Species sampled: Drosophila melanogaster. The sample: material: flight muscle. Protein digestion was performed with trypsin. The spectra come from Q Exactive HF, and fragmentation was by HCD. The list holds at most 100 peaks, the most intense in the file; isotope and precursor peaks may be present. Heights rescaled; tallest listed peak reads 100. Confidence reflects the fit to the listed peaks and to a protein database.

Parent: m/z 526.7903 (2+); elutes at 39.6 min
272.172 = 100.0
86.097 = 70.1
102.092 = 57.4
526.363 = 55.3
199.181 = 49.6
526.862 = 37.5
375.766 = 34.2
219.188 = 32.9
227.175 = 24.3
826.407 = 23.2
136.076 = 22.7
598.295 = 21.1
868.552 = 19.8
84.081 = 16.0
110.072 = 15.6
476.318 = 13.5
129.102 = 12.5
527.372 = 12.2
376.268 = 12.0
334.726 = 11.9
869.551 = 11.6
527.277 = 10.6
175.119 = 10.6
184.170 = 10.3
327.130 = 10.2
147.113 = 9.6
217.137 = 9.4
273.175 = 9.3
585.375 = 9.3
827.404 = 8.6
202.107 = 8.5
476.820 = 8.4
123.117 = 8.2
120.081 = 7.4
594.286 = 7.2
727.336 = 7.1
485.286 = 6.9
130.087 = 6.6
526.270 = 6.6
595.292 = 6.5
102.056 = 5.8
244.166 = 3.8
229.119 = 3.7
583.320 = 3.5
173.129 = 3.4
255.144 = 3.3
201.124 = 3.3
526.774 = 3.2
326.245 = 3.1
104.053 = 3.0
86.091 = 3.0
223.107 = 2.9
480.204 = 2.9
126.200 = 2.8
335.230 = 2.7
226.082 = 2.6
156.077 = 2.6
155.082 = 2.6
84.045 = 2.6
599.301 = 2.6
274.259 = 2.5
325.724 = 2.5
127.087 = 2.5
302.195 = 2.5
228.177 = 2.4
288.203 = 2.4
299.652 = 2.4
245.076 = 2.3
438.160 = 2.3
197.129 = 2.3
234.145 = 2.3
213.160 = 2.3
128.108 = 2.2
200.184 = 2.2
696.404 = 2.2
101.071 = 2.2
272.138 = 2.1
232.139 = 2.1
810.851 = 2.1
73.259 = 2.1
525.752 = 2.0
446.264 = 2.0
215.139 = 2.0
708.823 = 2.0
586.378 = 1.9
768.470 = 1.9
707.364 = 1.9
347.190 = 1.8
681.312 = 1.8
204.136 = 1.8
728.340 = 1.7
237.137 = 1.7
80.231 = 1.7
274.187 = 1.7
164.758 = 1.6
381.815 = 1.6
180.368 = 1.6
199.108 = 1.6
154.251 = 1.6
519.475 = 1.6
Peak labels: 84.045 E-H2O immonium, 86.097 L/I immonium, 102.056 E immonium, 175.119 y1+, 199.181 a2+, 200.184 a2+ 13C, 201.124 internal VE-CO, 213.160 internal IV, 227.175 b2+, 228.177 b2+ 13C, 229.119 internal VE, 255.144 y2-NH3+, 272.172 y2+, 273.175 y2+ 13C, 299.652 y5++, 326.245 b3+, 327.130 internal PND, 598.295 y5+, 599.301 y5+ 13C, 727.336 y6+, 728.340 y6+ 13C, 826.407 y7+, 827.404 y7+ 13C
Best match: IIVEPNDPR [0.95]
Formula: C46H77N13O15; Monoisotopic mass: 1051.5662 Da; Share of listed intensity explained: 39%; Cleavages seen: 5 of 8; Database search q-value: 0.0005; Precursor neutral mass: 1051.566 Da